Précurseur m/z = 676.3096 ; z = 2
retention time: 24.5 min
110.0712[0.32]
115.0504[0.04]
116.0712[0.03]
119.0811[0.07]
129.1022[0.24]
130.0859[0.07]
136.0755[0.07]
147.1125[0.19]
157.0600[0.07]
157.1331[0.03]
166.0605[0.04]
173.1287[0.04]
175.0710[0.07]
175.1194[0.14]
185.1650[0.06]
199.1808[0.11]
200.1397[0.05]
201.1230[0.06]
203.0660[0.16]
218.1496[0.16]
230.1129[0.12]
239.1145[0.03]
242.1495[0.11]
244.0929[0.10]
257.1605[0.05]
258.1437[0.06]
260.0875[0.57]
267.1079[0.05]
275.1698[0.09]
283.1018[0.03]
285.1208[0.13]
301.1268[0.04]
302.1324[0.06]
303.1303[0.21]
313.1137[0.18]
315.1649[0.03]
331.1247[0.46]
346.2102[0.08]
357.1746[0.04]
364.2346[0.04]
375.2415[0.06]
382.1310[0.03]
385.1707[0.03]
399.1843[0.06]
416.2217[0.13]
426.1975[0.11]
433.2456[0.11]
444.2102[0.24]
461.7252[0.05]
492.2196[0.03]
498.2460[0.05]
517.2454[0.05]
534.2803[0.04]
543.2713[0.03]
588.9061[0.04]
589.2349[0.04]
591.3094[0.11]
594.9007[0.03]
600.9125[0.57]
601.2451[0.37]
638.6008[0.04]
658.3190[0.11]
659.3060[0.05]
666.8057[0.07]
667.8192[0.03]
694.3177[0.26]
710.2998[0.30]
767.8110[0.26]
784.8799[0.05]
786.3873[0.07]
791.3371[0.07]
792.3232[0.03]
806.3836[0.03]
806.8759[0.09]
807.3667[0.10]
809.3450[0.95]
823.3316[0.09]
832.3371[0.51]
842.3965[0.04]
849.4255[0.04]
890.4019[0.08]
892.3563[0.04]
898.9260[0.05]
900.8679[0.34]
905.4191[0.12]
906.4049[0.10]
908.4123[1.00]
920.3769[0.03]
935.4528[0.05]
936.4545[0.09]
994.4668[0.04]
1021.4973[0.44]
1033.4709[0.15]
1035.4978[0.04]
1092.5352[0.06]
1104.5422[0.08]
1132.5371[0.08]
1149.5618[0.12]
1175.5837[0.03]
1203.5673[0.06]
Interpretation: SDGALVDCGTSAQK
Conf.: 99%
Modifications: none | Formula: C53H90N16O23S | Calculated monoisotopic mass: 1350.6085 Da | Intensity explained: 49% | Backbone bonds with an ion: 10 of 13 | Protein: Sepiapterin reductase (Spr, Q64105) | Position in protein: 228-241 | Neutral mass: 1350.605 Da | Stretches of unproven order: S1-D2, G9-S11
Peak assignments: {"129.1022": "y1-18", "130.0859": "y1-17", "147.1125": "y1", "175.0710": "a2", "203.0660": "b2", "242.1495": "internal GAL", "244.0929": "internal DGA", "257.1605": "y2-18", "258.1437": "y2-17", "260.0875": "b3", "275.1698": "y2", "303.1303": "a4", "313.1137": "b4-18", "331.1247": "b4", "346.2102": "y3", "357.1746": "internal DGAL", "426.1975": "b5-18", "444.2102": "b5", "543.2713": "b6", "591.3094": "y6", "694.3177": "y7", "791.3371": "y8-18", "792.3232": "y8-17", "809.3450": "y8", "890.4019": "y9-18", "908.4123": "y9", "1021.4973": "y10", "1092.5352": "y11", "1132.5371": "y12-17", "1149.5618": "y12"}

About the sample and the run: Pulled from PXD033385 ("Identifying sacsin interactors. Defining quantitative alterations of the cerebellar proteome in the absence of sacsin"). The study covers Homo sapiens and Mus musculus. Conditions of this sample: strain: C57BL/6; material: cerebellum; genotype: wild type; extract: whole tissue lysate (8 M urea); method: Orbitrap Exploris 480. Digestion enzyme: trypsin. Fragmentation technique: HCD.